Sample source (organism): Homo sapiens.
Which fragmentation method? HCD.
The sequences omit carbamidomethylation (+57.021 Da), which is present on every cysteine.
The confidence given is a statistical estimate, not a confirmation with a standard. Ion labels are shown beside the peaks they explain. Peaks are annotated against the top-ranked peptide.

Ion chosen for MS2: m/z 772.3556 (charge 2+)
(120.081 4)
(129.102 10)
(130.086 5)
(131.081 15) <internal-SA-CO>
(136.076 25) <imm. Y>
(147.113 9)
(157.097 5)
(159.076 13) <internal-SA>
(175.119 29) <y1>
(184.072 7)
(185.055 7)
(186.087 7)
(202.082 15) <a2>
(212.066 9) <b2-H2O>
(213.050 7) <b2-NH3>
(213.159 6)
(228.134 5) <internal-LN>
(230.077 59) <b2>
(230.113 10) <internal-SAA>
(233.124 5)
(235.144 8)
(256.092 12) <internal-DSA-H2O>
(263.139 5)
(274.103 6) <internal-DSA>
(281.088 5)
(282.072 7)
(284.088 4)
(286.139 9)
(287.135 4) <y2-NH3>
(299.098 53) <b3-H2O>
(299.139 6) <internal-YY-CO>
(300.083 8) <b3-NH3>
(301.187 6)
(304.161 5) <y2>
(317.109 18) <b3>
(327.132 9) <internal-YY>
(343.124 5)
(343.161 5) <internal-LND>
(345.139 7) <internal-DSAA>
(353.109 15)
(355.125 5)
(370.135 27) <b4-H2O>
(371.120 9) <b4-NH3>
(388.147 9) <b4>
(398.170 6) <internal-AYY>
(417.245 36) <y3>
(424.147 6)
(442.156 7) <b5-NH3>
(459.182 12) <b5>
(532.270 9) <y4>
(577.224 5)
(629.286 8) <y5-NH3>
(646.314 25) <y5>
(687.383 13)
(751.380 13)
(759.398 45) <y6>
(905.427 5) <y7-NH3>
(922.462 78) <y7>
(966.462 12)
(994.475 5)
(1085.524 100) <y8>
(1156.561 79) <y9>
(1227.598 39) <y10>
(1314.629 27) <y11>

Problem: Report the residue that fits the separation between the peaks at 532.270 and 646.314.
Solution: The spacing comes out at 114.044. That corresponds to asparagine (N), residue mass 114.043.

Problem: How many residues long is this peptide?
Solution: Length: 13 residues.

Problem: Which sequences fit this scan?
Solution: NDSAAYYLNDLER
How sure: 0.99

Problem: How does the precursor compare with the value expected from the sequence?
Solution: Since the calculated m/z is 772.3548, the error works out to +1.0 ppm.